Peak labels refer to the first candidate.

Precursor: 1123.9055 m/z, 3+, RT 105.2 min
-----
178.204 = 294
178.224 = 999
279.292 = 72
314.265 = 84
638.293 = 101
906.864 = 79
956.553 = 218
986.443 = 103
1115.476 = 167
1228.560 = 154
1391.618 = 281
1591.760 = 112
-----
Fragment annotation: y6 (638.293); y9 +NYA (986.443); y10 +E (1115.476); y11 +L (1228.560); y12 +Y (1391.618); y14 +SI (1591.760); b8 (956.553)
Candidates, best first:
1) VLESK(+114.04)SVVPGGGAVEAALSIYLENYATSMGSR, 60%

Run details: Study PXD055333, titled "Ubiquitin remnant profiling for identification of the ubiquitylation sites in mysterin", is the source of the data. Taxonomy: Homo sapiens. The peptides come from proteins digested with trypsin. For these measurements the instrument was Orbitrap Fusion Lumos and fragmentation was done by HCD.